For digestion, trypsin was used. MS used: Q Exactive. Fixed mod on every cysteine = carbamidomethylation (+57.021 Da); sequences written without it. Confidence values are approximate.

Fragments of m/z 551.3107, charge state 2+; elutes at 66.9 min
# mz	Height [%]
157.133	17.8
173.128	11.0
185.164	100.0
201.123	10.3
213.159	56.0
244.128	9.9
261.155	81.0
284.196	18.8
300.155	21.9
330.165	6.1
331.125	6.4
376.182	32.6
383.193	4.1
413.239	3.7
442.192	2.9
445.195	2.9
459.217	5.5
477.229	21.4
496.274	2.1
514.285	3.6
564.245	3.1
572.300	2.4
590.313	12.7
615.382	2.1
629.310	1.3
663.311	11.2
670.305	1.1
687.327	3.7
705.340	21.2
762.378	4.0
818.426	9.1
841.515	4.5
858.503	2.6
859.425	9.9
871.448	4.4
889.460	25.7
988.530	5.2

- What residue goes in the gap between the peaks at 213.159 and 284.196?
  The gap equals 71.037 and corresponds to alanine (A), which has a residue mass of 71.037.

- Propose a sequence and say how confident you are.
  LVAIDLTN[Deamidated]NK, 0.95

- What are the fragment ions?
  261.155 (y2+); 376.182 (y3+); 477.229 (y4+); 590.313 (y5+); 705.340 (y6+); 818.426 (y7+); 889.460 (y8+); 988.530 (y9+); 213.159 (b2+); 284.196 (b3+); 244.128 (y2-NH3+); 459.217 (y4-H2O+); 572.300 (y5-H2O+); 687.327 (y6-H2O+); 871.448 (y8-H2O+); 185.164 (a2+); 300.155 (internal-AID); 330.165 (internal-DLT); 331.125 (internal-TN[Deamidated]N); 413.239 (internal-AIDL); 445.195 (internal-DLTN[Deamidated])

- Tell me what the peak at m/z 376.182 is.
  m/z 376.182: y3+, the last 3 residues (NNK), charge 1+.

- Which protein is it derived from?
  Lumican (lum, A0A1S3N0Y4), residues 208 to 217; it is shared, with other genes numbering 1.

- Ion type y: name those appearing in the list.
  y2, y3, y4, y5, y6, y7, y8 and y9.

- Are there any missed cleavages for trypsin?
  No site was missed.